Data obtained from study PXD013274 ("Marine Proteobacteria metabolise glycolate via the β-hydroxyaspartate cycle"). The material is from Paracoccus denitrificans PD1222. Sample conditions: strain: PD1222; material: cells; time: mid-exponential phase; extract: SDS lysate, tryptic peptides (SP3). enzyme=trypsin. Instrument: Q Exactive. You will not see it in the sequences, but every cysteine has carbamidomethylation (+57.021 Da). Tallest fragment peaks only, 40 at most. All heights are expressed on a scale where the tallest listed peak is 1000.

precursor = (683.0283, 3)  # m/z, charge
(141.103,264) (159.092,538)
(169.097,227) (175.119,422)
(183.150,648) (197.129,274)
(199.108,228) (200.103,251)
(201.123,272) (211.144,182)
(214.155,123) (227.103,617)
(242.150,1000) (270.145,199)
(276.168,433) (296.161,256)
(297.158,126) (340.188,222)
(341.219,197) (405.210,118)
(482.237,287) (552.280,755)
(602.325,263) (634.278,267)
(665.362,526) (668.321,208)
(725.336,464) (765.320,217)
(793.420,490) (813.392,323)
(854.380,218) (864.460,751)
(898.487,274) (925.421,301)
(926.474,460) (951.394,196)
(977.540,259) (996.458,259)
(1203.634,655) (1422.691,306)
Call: GAIVTSVSEPEIAQIFETR (very high, 99%)
Modified residues: none
Theoretical neutral mass: 2046.0633 Da
Matched intensity: 54%
Cleavages seen: 11 of 18
Protein: Transcriptional regulator, GntR family (Pden_1183, A1B194)
Protein's organism: Paracoccus denitrificans
Neutral mass: 2046.063 Da
Residues whose order the peaks leave open: G1-I3, T5-E9, P10-E11
Peak assignments:
mz,ion
175.119,y1+
199.108,EP-CO internal
200.103,AQ internal
201.123,VT internal
214.155,a3+
227.103,EP internal
242.150,b3+
276.168,y2+
340.188,PEI internal
341.219,b4+
405.210,y3+
552.280,y4+
602.325,y10++
665.362,y5+
793.420,y6+
864.460,y7+
977.540,y8+
1203.634,y10+